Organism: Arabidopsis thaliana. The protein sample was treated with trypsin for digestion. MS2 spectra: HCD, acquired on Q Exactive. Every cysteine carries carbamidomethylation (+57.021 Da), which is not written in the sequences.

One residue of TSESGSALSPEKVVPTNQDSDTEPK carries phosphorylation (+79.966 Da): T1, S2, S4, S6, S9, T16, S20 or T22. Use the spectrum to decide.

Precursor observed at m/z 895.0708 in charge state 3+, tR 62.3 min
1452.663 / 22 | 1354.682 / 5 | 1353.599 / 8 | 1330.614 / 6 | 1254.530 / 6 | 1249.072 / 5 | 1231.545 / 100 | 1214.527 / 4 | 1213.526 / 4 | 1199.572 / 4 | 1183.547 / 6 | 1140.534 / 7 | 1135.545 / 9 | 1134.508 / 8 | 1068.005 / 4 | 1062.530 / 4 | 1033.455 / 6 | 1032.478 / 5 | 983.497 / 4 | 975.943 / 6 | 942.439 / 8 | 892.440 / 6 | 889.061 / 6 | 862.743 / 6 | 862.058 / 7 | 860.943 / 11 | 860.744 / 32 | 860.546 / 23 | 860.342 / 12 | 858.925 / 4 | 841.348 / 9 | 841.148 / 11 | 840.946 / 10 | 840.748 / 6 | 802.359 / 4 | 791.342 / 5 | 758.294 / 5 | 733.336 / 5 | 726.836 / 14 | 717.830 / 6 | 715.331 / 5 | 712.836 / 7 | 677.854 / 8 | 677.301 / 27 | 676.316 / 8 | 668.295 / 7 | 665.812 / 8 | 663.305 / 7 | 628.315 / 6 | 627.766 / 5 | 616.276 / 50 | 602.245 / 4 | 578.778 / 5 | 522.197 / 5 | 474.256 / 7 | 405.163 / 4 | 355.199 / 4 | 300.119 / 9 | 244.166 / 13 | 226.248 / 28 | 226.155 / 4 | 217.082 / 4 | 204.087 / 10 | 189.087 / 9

The ion evidence from b8 at 733.336, y17(2+) at 975.943 and y18(2+) at 1032.478 matches a modified S9 and not a modification on S6. A modification at S9 accounts for b8 at 733.336, y17(2+) at 975.943 and y18(2+) at 1032.478, whereas one at S4 does not. The ion evidence from b2 at 189.087, y17(2+) at 975.943 and y22(2+) at 1183.547 matches a modified S9 and not a modification on S2. S9 is the modified position, so the peptide reads TSESGSALS(ph)PEKVVPTNQDSDTEPK.

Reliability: 0.99
Ion assignments: 244.166 y2, 474.256 y4, 676.316 y6, 791.342 y7, 1231.545 y11, 616.276 y11(2+), 1330.614 y12, 665.812 y12(2+), 892.440 y16(2+), 975.943 y17(2+), 1032.478 y18(2+), 1068.005 y19(2+), 1183.547 y22(2+), 189.087 b2, 405.163 b4, 733.336 b8, 1254.530 b12, 627.766 b12(2+), 1353.599 b13, 677.301 b13(2+), 1452.663 b14, 726.836 b14(2+), 226.155 y2-18, 355.199 y3-18, 1213.526 y11-18, 1214.527 y11-17, 983.497 y18-98(2+), 1062.530 y20-98(2+), 300.119 b3-18, 602.245 b7-18, 802.359 b9-98, 578.778 b12-98(2+), 628.315 b13-98(2+), 668.295 b13-18(2+), 1354.682 b14-98, 677.854 b14-98(2+), 717.830 b14-18(2+), 889.061 precursor-18(3+), 217.082 int SE, 522.197 int S(ph)PEK